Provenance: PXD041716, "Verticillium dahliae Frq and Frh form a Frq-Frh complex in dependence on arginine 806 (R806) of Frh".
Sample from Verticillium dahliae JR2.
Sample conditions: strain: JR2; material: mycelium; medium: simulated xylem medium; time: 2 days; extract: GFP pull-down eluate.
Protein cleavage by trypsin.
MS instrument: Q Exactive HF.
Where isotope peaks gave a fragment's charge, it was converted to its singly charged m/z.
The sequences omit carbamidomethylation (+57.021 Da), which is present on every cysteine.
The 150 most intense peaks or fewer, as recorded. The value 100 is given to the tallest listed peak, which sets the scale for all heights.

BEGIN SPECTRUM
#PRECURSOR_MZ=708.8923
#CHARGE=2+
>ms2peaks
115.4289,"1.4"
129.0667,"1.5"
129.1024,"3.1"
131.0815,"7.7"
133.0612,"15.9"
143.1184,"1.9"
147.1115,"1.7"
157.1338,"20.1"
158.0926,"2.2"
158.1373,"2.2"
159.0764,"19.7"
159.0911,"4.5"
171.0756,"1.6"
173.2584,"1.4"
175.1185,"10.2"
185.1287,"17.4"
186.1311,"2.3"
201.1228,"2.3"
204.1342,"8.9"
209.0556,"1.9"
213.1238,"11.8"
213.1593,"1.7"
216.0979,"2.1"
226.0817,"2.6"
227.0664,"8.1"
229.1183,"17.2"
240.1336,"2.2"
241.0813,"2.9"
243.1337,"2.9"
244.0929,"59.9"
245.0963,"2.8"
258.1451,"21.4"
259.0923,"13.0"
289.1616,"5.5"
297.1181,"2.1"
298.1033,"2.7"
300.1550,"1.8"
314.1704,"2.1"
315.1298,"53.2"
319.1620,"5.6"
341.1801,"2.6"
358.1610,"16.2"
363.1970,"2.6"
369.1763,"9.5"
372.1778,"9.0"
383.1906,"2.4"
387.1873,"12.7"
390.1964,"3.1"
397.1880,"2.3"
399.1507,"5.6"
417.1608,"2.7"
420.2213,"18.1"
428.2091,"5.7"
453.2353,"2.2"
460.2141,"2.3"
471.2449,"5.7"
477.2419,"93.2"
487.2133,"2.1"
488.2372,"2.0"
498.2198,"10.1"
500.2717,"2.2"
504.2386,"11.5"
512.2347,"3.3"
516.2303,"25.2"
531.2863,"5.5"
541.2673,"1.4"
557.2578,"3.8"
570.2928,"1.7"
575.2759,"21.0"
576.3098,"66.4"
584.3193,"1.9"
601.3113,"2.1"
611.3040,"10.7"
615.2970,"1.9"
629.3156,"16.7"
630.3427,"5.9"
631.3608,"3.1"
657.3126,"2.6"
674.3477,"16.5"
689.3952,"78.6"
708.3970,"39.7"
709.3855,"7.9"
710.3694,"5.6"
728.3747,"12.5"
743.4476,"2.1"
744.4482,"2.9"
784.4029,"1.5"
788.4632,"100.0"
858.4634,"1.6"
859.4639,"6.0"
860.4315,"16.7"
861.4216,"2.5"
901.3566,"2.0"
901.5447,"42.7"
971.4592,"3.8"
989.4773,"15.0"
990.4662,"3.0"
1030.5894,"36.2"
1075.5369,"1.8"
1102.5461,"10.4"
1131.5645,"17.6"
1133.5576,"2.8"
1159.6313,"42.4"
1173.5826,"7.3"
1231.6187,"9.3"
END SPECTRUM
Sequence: SAVEEIVLVGGSTR - 90%
Mods: none
Precursor error: +5.7 ppm
Matched intensity: 57%
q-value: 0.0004
Residues the ladder does not order: S1-A2, S12-T13
Annotation: a2 at 131.08; y1-NH3 at 158.09; b2 at 159.08; y1 at 175.12; int. VE-CO at 201.12; int. IV at 213.16; int. VE at 229.12; b3-H2O at 240.13; int. EE-H2O at 241.08; int. EI at 243.13; b3 at 258.15; int. EE at 259.09; int. AVE at 300.16; int. VEE at 358.16; y3 at 363.20; b4-H2O at 369.18; int. EEI at 372.18; b4 at 387.19; y4 at 420.22; y5-NH3 at 460.21; int. VEEI at 471.24; y5 at 477.24; a5 at 488.24; b5-H2O at 498.22; b5 at 516.23; y6 at 576.31; b6-H2O at 611.30; b6 at 629.32; y7 at 689.40; y8 at 788.46; y9 at 901.54; y10 at 1030.59; y11 at 1159.63